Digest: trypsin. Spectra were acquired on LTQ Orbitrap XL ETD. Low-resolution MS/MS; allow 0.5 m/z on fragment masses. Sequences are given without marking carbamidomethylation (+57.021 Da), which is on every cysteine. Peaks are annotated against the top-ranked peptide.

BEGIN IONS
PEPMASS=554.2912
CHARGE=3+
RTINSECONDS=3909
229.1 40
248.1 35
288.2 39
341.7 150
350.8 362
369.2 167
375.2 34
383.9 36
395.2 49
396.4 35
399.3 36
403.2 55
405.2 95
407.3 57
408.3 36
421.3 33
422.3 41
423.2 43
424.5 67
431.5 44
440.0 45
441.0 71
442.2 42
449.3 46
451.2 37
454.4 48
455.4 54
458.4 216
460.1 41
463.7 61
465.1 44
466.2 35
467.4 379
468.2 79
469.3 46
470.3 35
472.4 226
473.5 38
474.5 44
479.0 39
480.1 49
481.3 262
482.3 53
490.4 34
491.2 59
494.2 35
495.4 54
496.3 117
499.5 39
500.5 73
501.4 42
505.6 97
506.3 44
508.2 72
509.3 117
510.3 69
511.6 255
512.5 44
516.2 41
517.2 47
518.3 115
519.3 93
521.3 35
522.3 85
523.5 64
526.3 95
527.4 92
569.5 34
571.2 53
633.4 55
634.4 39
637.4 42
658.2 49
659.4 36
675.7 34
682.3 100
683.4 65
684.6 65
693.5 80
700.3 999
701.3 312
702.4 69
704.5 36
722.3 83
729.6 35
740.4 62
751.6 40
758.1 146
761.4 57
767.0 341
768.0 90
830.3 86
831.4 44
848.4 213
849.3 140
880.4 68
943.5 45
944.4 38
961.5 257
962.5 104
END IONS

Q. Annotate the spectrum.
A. 395.2 y3, 496.3 y4, 700.3 y6, 350.8 y6²⁺, 767.0 y13²⁺, 511.6 y13³⁺, 405.2 b4, 761.4 b7, 848.4 b8, 961.5 b9, 481.3 b9²⁺, 682.3 y6-H2O, 516.2 b5-NH3, 472.4 b9-H2O²⁺, 758.1 b14²⁺ or y13-H2O²⁺, 701.3 y6+i, 849.3 b8+i, 962.5 b9+i

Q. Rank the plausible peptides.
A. GAFEKLDSIFGTFTK (almost certain)

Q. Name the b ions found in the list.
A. b4, b7, b8 and b9.